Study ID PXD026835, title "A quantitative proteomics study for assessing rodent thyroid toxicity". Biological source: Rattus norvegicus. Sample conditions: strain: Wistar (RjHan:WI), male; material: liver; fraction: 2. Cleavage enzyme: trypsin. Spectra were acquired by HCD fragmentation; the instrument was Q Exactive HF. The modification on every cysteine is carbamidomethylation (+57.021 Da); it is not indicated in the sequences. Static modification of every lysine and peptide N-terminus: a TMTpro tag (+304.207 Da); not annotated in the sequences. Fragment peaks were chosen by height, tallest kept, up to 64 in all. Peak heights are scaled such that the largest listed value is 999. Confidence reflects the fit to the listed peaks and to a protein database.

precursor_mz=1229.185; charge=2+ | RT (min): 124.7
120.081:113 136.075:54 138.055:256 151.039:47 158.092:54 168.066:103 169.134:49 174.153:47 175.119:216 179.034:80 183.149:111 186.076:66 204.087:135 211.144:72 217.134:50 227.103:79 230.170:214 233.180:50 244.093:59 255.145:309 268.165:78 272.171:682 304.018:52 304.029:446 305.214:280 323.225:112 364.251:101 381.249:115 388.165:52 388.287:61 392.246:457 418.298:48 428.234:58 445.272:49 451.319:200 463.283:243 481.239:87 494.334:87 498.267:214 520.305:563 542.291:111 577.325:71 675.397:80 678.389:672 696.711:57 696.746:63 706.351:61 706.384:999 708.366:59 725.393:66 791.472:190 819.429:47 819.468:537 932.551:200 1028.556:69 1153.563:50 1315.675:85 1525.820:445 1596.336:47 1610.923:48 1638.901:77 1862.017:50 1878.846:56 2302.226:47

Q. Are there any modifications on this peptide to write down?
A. Negative.

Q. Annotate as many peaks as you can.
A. y1 at 175.119; y2 at 272.171; y4 at 498.267; y6 at 725.393; y11 at 1315.675; y13 at 1525.820; y14 at 1638.901; b1 at 392.246; b2 at 463.283; b3 at 520.305; b4 at 706.384; b5 at 819.468; b6 at 932.551; y1-17 at 158.092; y2-17 at 255.145; y4-17 at 481.239; y6-17 at 708.366; b2-18 at 445.272; a1 at 364.251; a4 at 678.389; a5 at 791.472; int(IP-28) at 183.149; int(IP) at 211.144; int(PE) at 227.103; int(PIG) at 268.165; int(IPIG) at 381.249; int(CNL) at 388.165; int(PIGLL) at 494.334; immonium F at 120.081; intact tag at 305.214

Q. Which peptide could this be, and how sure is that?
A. SAGWIIPIGLLFCNLPEPR
Estimated probability: 99%
Close rivals: none

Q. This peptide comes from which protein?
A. Serotransferrin (Tf, P12346), residues 144 to 162 (other genes whose proteins hold it: 1).

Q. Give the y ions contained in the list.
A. y1, y2, y4, y6, y11, y13 and y14.

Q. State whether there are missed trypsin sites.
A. Zero missed sites.

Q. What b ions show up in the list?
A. b1, b2, b3, b4, b5 and b6.